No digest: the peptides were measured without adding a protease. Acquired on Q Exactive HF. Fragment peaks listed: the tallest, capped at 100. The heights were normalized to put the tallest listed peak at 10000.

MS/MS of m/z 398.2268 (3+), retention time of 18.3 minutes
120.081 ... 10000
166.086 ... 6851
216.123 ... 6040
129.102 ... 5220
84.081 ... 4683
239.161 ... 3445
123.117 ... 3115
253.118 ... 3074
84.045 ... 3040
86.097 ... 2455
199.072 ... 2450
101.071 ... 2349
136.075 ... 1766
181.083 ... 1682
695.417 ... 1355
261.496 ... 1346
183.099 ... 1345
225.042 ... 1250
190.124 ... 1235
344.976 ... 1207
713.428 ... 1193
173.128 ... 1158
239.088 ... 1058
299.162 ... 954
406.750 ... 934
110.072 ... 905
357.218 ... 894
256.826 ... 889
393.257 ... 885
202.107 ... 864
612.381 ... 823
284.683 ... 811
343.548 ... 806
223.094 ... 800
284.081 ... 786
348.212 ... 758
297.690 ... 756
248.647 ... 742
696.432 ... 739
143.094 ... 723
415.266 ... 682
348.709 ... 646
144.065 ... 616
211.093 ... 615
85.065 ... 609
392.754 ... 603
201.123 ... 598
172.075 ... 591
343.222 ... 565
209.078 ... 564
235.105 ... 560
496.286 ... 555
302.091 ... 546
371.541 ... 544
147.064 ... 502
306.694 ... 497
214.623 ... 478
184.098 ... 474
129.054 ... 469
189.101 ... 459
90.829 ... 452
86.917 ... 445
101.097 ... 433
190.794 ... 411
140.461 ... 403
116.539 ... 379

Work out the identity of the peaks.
[(84.045, "imm(Q-17)"), (84.081, "imm(K-17)"), (86.097, "imm(L/I)"), (101.071, "imm(Q)"), (120.081, "imm(F)"), (166.086, "y1"), (235.105, "y2-18"), (248.647, "b4-17^2"), (253.118, "y2"), (297.690, "b5-18^2"), (306.694, "b5^2"), (348.212, "b6-18^2"), (348.709, "b6-17^2"), (357.218, "b6^2"), (406.750, "b7^2"), (496.286, "b4-17"), (612.381, "b5"), (695.417, "b6-18"), (713.428, "b6")]

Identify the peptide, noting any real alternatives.
KRLDVTVQSF
How sure: 99%

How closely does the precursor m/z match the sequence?
theoretical_mz=398.2277; error=-2.2 ppm.

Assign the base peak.
m/z 120.081, ion imm(F), the immonium ion of phenylalanine.

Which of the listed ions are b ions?
b5, b6 and b7.